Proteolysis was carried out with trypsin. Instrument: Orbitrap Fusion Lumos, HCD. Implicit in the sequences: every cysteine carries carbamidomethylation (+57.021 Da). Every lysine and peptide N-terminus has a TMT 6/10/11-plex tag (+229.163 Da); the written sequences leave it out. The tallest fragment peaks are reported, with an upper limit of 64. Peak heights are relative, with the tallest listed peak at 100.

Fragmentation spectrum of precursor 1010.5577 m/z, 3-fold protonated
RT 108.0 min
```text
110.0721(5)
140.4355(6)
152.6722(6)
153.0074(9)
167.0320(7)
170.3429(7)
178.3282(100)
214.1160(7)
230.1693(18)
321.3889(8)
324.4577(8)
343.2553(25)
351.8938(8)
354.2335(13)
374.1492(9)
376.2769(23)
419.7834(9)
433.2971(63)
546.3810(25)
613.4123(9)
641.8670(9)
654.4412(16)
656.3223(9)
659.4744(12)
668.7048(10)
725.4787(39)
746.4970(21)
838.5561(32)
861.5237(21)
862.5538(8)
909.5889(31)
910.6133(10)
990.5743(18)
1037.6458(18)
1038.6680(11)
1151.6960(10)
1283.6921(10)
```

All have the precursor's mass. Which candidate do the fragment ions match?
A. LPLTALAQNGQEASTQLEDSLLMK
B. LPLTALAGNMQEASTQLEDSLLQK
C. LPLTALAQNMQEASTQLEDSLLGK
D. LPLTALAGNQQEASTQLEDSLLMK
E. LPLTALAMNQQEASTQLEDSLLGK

C, which is LPLTALAQNMQEASTQLEDSLLGK. The matched b and y ions number 8 for A, 6 for B, 14 for C, 6 for D and 12 for E.

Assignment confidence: near certain, 99%
Annotation:
230.1693 → cleaved tag
343.2553 → b1
374.1492 → internal QNM
376.2769 → y1
433.2971 → y2
546.3810 → y3
654.4412 → b4
659.4744 → y4
725.4787 → b5
746.4970 → y5
838.5561 → b6
861.5237 → y6
909.5889 → b7
990.5743 → y7
1037.6458 → b8
1151.6960 → b9